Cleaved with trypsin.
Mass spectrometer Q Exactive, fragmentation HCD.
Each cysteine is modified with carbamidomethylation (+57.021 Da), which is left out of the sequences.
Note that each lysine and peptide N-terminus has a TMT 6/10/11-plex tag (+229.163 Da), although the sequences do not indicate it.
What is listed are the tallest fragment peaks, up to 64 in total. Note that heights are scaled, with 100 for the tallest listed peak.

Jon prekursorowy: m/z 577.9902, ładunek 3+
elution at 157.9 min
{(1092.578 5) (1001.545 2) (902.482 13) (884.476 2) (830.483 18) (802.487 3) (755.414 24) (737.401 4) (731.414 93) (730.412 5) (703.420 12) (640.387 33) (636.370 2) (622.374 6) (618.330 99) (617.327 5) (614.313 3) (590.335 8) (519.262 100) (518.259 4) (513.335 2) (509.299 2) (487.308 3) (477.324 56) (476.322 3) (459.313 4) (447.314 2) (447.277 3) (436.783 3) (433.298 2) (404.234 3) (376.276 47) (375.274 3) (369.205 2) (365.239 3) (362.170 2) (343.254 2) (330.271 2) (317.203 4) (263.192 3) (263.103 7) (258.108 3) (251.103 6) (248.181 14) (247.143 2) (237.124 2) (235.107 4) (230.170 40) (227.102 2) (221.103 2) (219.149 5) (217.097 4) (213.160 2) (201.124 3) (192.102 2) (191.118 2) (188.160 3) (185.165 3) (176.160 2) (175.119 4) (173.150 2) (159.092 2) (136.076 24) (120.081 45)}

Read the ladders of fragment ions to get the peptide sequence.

The neutral mass calculated from the precursor m/z 577.9902 and charge 3+ is 1730.949 Da.

The y series is read from the C-terminus and starts from water plus a proton (19.018):
y1 376.276: +357.258 = K(+229.16)
y2 477.324: +101.048 = T
y3 640.387: +163.063 = Y
y4 755.414: +115.027 = D
y5 902.482: +147.068 = F
y6 1001.545: +99.063 = V
From: last y ion; to: whole peptide (MH+); difference: 730.41 = a stretch of undetermined residues

b series, N-terminal residue first, counted from a proton (1.007):
b1 317.203: +316.196 = S with the terminal +229.16
b2 404.234: +87.031 = S
b3 519.262: +115.028 = D
b4 618.330: +99.068 = V
b5 731.414: +113.084 = L/I
b6 830.483: +99.069 = V
b8 1092.578: +262.095 = a mass that would fit D + F, or M + M
Gap from the last b ion to MH+ - H2O: 621.37 = a stretch of undetermined residues

The matching sequence is SSDVLVFDYTK, which has a calculated mass of 1730.950 Da. Note that the steps do not separate L from I.

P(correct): 0.99
Fragment annotation: 120.08 = immonium F, 136.08 = immonium Y, 185.17 = internal VL-CO, 213.16 = internal VL, 219.15 = internal VF-CO, 230.17 = tag ion, 235.11 = internal FD-CO, 247.14 = internal VF, 263.10 = internal FD, 317.20 = b1, 362.17 = internal VFD, 369.21 = y4-H2O²⁺, 376.28 = y1, 404.23 = b2, 459.31 = y2-H2O, 477.32 = y2, 519.26 = b3, 590.34 = a4, 618.33 = b4, 622.37 = y3-H2O, 640.39 = y3, 703.42 = a5, 731.41 = b5, 737.40 = y4-H2O, 755.41 = y4, 802.49 = a6, 830.48 = b6, 884.48 = y5-H2O, 902.48 = y5, 1001.55 = y6, 1092.58 = b8